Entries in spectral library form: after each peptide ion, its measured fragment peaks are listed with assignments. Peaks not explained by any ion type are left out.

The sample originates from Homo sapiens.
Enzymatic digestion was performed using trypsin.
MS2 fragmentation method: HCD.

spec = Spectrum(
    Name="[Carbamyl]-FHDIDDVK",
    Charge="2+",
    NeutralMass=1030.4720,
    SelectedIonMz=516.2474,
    mz=np.array([147.11, 110.07, 246.18, 129.10, 130.09, 253.09, 120.08, 443.17, 704.35, 328.14, 201.12, 459.17, 229.12, 481.20, 163.09, 344.15, 361.21, 228.17, 589.32, 786.31, 366.18, 476.24, 556.25, 671.28, 841.41, 421.21, 229.15, 300.15]),
    intensity=np.array([100.00, 75.78, 67.53, 67.33, 65.92, 32.35, 23.07, 22.42, 20.12, 16.53, 15.06, 14.22, 11.95, 10.52, 9.70, 8.89, 7.86, 7.69, 7.18, 6.88, 6.67, 6.06, 3.77, 3.70, 3.31, 2.86, 2.83, 2.52]),
    annotation=["y1", "Imm-H", "y2", "y1-18", "y1-17", "internal HD", "Imm-F", "b3", "y6", "b2", "internal DI-28", "internal DIDD", "internal DI", "internal HDID", "a1", "internal DID", "y3", "y2-18", "y5", "b6", "internal HDI", "y4", "b4", "b5", "y7", "y7(2+)", "y2-17", "a2"]
)
Assignment confidence: 99%

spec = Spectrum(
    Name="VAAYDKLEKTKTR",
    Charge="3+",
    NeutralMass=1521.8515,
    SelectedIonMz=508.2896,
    mz=np.array([676.88, 136.08, 143.12, 712.39, 171.11, 641.36, 502.32, 875.53, 175.12, 762.44, 505.31, 102.05, 559.83, 207.11, 633.40, 115.09, 475.27, 244.13, 235.11, 143.08, 276.17, 668.37, 404.26, 451.59, 1118.65]),
    intensity=np.array([100.00, 76.73, 72.34, 70.99, 54.65, 46.85, 30.11, 28.32, 25.61, 23.75, 21.01, 20.45, 19.59, 16.31, 16.03, 15.39, 14.65, 13.99, 7.58, 7.47, 7.02, 6.95, 6.65, 6.36, 5.15]),
    annotation=["y11(2+)", "Imm-Y", "a2", "y12(2+)", "b2", "y10(2+)", "y8(2+)", "y7", "y1", "y6", "y4", "Imm-E", "y9(2+)", "internal AY-28", "y5", "internal AA-28", "y12(3+)", "internal DK", "internal AY", "internal AA", "y2", "y11-17(2+)", "y3", "y11(3+)", "y9"]
)
Assignment confidence: 99%

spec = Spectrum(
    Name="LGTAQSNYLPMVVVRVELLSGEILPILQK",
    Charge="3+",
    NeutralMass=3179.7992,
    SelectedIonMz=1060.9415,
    mz=np.array([1117.17, 598.39, 1355.79, 1173.71, 388.25, 1255.25, 1312.29, 711.48, 325.19, 953.59, 818.36, 471.25, 931.46, 1097.66, 272.16, 948.47, 254.15, 1419.84, 211.14, 930.46, 275.17, 452.29, 1010.62, 343.20, 1210.74, 1054.93, 1323.83, 257.16, 453.24, 835.39, 655.31, 324.23, 258.14, 200.10, 817.39, 365.15, 1410.78, 171.11, 1003.12, 315.20, 854.53, 1347.28, 824.57, 672.32, 558.28]),
    intensity=np.array([100.00, 56.24, 46.16, 36.92, 19.66, 19.56, 15.44, 14.18, 12.55, 12.43, 12.34, 12.27, 11.53, 11.32, 11.01, 9.65, 9.52, 9.00, 8.71, 8.31, 8.09, 8.05, 7.90, 7.79, 7.65, 7.24, 6.78, 6.39, 6.25, 6.04, 5.87, 5.78, 5.61, 5.52, 5.36, 4.96, 4.89, 4.86, 4.63, 4.51, 4.49, 4.39, 3.87, 2.99, 2.81]),
    annotation=["y20(2+)", "y5", "y24(2+)", "y21(2+)", "y3", "y22(2+)", "y23(2+)", "y6", "b4-18", "y8", "b8-17", "b5", "b9-17", "y10", "b3", "b9", "b3-18", "y25(2+)", "internal LP", "b9-18", "y2", "internal PILQ", "y9", "b4", "y11", "p-18(3+)", "y12", "y2-18", "b5-18", "b8", "b7-17", "internal ILP", "y2-17", "internal AQ", "b8-18", "internal SNY", "y25-18(2+)", "b2", "y18(2+)", "a4", "y15(2+)", "y24-17(2+)", "y7", "b7", "b6"]
)
Assignment confidence: 99%

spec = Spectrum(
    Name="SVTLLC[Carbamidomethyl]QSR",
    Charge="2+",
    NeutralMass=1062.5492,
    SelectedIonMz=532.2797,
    mz=np.array([159.11, 86.10, 663.32, 877.45, 550.24, 187.11, 187.14, 776.41, 270.14, 215.14, 288.15, 175.12, 101.07, 84.04, 173.13, 383.23, 262.15, 74.06, 133.04, 390.21, 183.11, 201.12, 646.29, 197.13]),
    intensity=np.array([100.00, 60.01, 57.71, 57.57, 42.70, 29.61, 28.91, 20.15, 18.95, 13.43, 13.23, 12.52, 11.84, 10.91, 8.46, 4.30, 4.29, 4.29, 4.21, 4.20, 3.75, 3.49, 3.20, 2.49]),
    annotation=["a2", "Imm-L/I", "y5", "y7", "y4", "b2", "internal TL-28", "y6", "b3-18", "internal TL", "b3", "y1", "Imm-Q", "Imm-Q-17", "internal VT-28", "b4-18", "y2", "Imm-T", "Imm-C(cam)", "y3", "internal VT-18", "internal VT", "y5-17", "internal TL-18"]
)
Assignment confidence: 99%